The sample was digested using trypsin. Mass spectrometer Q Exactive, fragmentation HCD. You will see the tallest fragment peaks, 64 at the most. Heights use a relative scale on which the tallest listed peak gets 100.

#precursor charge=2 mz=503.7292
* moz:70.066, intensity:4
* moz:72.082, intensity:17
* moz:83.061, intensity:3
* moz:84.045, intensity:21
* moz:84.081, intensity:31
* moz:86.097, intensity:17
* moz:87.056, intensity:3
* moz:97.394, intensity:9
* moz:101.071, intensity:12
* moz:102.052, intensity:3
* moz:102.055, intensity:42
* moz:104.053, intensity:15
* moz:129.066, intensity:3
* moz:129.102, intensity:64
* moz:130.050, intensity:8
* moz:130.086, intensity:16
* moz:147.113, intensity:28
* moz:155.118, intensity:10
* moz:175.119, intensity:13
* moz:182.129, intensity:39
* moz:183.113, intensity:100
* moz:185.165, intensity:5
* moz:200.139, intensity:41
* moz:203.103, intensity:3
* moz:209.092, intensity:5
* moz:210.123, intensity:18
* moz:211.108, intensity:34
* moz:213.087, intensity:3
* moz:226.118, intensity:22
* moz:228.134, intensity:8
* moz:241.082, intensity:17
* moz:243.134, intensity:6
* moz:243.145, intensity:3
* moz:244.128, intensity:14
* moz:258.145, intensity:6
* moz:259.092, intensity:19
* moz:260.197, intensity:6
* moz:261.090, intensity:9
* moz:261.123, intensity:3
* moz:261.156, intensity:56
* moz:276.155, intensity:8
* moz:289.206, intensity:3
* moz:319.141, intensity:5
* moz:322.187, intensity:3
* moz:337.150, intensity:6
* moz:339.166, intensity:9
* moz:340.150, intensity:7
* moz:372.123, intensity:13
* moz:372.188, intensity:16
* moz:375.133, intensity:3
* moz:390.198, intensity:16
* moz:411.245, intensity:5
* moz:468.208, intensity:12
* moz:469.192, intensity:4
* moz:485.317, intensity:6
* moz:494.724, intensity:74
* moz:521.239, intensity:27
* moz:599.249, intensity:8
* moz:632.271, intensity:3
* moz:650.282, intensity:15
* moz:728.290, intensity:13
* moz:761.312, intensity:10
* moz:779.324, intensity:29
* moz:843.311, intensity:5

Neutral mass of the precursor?
Neutral mass = 2 × (m/z − 1.00728) = 1005.444 Da.

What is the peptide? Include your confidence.
1. QVEEMENK [almost certain]

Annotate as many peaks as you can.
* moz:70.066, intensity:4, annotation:?
* moz:72.082, intensity:17, annotation:immonium V
* moz:83.061, intensity:3, annotation:?
* moz:84.045, intensity:21, annotation:immonium E-H2O
* moz:84.081, intensity:31, annotation:immonium K-NH3
* moz:86.097, intensity:17, annotation:?
* moz:87.056, intensity:3, annotation:immonium N
* moz:97.394, intensity:9, annotation:?
* moz:101.071, intensity:12, annotation:a1
* moz:102.052, intensity:3, annotation:?
* moz:102.055, intensity:42, annotation:immonium E
* moz:104.053, intensity:15, annotation:immonium M
* moz:129.066, intensity:3, annotation:?
* moz:129.102, intensity:64, annotation:y1-H2O
* moz:130.050, intensity:8, annotation:?
* moz:130.086, intensity:16, annotation:y1-NH3
* moz:147.113, intensity:28, annotation:y1
* moz:155.118, intensity:10, annotation:?
* moz:175.119, intensity:13, annotation:?
* moz:182.129, intensity:39, annotation:?
* moz:183.113, intensity:100, annotation:?
* moz:185.165, intensity:5, annotation:?
* moz:200.139, intensity:41, annotation:a2
* moz:203.103, intensity:3, annotation:?
* moz:209.092, intensity:5, annotation:?
* moz:210.123, intensity:18, annotation:b2-H2O
* moz:211.108, intensity:34, annotation:b2-NH3
* moz:213.087, intensity:3, annotation:?
* moz:226.118, intensity:22, annotation:?
* moz:228.134, intensity:8, annotation:b2
* moz:241.082, intensity:17, annotation:int EE-H2O
* moz:243.134, intensity:6, annotation:?
* moz:243.145, intensity:3, annotation:y2-H2O
* moz:244.128, intensity:14, annotation:y2-NH3
* moz:258.145, intensity:6, annotation:?
* moz:259.092, intensity:19, annotation:int EE
* moz:260.197, intensity:6, annotation:?
* moz:261.090, intensity:9, annotation:int EM
* moz:261.123, intensity:3, annotation:y4++
* moz:261.156, intensity:56, annotation:y2
* moz:276.155, intensity:8, annotation:?
* moz:289.206, intensity:3, annotation:?
* moz:319.141, intensity:5, annotation:?
* moz:322.187, intensity:3, annotation:?
* moz:337.150, intensity:6, annotation:?
* moz:339.166, intensity:9, annotation:b3-H2O
* moz:340.150, intensity:7, annotation:b3-NH3
* moz:372.123, intensity:13, annotation:?
* moz:372.188, intensity:16, annotation:y3-H2O
* moz:375.133, intensity:3, annotation:int MEN
* moz:390.198, intensity:16, annotation:y3
* moz:411.245, intensity:5, annotation:?
* moz:468.208, intensity:12, annotation:b4-H2O
* moz:469.192, intensity:4, annotation:b4-NH3
* moz:485.317, intensity:6, annotation:?
* moz:494.724, intensity:74, annotation:parent-H2O++
* moz:521.239, intensity:27, annotation:y4
* moz:599.249, intensity:8, annotation:b5-H2O
* moz:632.271, intensity:3, annotation:y5-H2O
* moz:650.282, intensity:15, annotation:y5
* moz:728.290, intensity:13, annotation:b6-H2O
* moz:761.312, intensity:10, annotation:y6-H2O
* moz:779.324, intensity:29, annotation:y6
* moz:843.311, intensity:5, annotation:b7-NH3

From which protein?
F-actin-capping protein subunit beta (PLOB_00039598, A0ABN8MZC2), residues 241 to 248.

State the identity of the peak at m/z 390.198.
For m/z 390.198, the assignment is y3: the last 3 residues (ENK), charge 1+.

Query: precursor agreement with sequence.
Expected m/z 503.7291; deviation +0.1 ppm.